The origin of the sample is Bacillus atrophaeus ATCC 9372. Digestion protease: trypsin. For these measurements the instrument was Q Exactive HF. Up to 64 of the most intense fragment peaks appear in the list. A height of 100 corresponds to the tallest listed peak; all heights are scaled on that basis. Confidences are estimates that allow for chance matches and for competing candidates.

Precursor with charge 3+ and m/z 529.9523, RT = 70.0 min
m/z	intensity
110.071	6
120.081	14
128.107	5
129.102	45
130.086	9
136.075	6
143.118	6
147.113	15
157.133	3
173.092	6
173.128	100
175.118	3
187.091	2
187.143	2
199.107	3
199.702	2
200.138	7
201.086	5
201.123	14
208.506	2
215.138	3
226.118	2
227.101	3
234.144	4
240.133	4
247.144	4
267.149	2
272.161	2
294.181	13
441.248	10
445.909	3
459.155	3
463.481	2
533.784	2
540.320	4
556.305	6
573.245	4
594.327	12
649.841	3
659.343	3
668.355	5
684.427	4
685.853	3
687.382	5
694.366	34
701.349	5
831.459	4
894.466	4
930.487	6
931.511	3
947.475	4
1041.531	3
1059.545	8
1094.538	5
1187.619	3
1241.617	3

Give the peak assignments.
y1 +K (147.113), y2 +F (294.181), y3 +F (441.248), y4 +V (540.320), y5 +F (687.382), y8 +EDK (1059.545), y9(2+) +K (594.327), y11(2+) +AE (694.366), b2 +SI (201.123), b3 +A (272.161), y1-H2O (129.102), y1-NH3 (130.086), y8-H2O (1041.531), y10-H2O(2+) (649.841), y11-NH3(2+) (685.853), a2 (173.128), internal-AE-CO (173.092), internal-AE (201.086), internal-FV (247.144), Imm-F (120.081)

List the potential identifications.
SIAEKEDKFVFFK
Posterior probability: 0.99